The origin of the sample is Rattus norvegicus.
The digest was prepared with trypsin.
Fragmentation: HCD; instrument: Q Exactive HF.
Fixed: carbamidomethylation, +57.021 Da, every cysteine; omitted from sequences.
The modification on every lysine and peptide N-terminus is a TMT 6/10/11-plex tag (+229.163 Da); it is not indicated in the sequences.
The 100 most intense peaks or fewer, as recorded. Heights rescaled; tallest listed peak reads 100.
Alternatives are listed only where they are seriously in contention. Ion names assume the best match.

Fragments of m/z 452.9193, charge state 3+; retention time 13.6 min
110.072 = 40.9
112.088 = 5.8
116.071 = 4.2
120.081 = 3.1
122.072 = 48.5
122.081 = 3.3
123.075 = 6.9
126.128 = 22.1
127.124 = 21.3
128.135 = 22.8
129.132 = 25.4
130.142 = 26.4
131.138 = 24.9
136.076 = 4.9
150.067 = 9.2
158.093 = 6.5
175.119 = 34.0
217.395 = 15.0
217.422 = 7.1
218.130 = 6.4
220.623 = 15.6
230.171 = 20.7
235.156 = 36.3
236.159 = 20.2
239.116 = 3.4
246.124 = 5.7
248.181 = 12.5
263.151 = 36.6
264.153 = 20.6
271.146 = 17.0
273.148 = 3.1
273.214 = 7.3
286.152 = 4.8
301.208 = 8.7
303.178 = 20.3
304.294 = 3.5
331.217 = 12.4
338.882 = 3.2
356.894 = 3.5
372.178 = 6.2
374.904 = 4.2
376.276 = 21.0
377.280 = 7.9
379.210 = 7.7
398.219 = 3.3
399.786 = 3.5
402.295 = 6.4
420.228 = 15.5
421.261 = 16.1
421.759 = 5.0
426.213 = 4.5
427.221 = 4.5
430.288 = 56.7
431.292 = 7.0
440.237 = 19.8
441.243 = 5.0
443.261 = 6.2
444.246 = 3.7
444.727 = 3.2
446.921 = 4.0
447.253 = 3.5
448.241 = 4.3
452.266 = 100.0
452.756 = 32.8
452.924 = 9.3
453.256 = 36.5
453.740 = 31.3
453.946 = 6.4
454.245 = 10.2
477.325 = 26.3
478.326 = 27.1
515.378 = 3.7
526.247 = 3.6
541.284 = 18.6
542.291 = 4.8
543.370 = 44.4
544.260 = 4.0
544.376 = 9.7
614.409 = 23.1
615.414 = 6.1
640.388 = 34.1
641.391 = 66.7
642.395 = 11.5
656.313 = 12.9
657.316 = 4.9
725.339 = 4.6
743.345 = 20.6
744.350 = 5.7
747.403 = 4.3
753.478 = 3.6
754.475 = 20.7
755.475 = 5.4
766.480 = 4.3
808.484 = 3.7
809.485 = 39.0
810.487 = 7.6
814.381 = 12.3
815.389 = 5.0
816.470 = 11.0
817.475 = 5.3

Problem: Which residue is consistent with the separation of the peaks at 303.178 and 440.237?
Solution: Peak-to-peak difference 137.059; matches histidine (H), residue mass 137.059.

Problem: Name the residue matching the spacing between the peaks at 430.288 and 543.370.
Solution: Spacing 113.082 -> leucine or isoleucine (L/I), residue mass 113.084.

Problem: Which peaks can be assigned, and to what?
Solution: 110.072 = imm H | 112.088 = imm R-NH3 | 126.128 = reporter | 127.124 = reporter | 128.135 = reporter | 129.132 = reporter | 130.142 = reporter | 131.138 = reporter | 158.093 = y1-NH3 | 175.119 = y1 | 220.623 = y3++ | 230.171 = tag ion | 271.146 = y4++ | 286.152 = y2-NH3 | 303.178 = y2 | 331.217 = b1 | 372.178 = y6++ | 402.295 = a2 | 430.288 = b2 | 431.292 = b2 13C | 440.237 = y3 | 441.243 = y3 13C | 446.921 = precursor-H2O+++ | 447.253 = precursor-H2O+++ 13C | 515.378 = a3 | 541.284 = y4 | 542.291 = y4 13C | 543.370 = b3 | 544.376 = b3 13C | 614.409 = b4 | 615.414 = b4 13C | 656.313 = y5 | 657.316 = y5 13C | 725.339 = y6-H2O | 743.345 = y6 | 744.350 = y6 13C | 814.381 = y7 | 815.389 = y7 13C | 816.470 = b6 | 817.475 = b6 13C

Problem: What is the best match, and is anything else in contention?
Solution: TVLASDTHQR (confidence 99%)

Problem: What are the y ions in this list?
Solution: y1, y2, y3, y4, y5, y6 and y7.

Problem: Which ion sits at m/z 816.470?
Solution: The ion b6 accounts for m/z 816.470: the first 6 residues (TVLASD), charge 1+.

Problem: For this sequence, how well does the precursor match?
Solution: 0.0 ppm, based on a calculated m/z of 452.9193.